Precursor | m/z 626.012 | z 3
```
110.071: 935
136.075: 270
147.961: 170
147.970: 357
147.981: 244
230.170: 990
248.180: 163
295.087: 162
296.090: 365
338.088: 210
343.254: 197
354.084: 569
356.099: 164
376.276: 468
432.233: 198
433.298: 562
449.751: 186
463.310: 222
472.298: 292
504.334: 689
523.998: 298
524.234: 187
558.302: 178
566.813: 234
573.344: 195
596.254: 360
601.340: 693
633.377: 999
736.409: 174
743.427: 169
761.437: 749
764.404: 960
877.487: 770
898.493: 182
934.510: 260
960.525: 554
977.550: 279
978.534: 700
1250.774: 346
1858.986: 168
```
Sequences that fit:
- (+229.16)-LEEYLTHQEAGK(+229.16), probability 99%
Modified residues: a TMT 6/10/11-plex tag on the N-terminus and a TMT 6/10/11-plex tag on K12; Intensity explained: 69%; Cleavages seen: 11 of 11; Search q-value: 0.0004; From protein: Ankyrin repeat and LEM domain-containing protein 2 (ANKLE2, A0A8C0SXR9); Residues: 604-615; Neutral mass: 1875.014 Da; Stretches of unproven order: none
Fragment annotation:
H immonium: 110.071
Y immonium: 136.075
tag ion: 230.170
b(1): 343.254
y(1): 376.276
y(2): 433.298
y(6) 2+: 449.751
b(2): 472.298
y(3): 504.334
b(7) 2+: 558.302
a(3): 573.344
b(3): 601.340
y(4): 633.377
a(4): 736.409
y(5)-H2O: 743.427
y(5): 761.437
b(4): 764.404
b(5): 877.487
y(6): 898.493
b(6)-H2O: 960.525
b(6): 978.534

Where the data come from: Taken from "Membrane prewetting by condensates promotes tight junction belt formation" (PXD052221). The sample derives from Canis lupus familiaris. The sample: strain: MDCK-II. Cleaved with trypsin. Instrument = Orbitrap Fusion Lumos.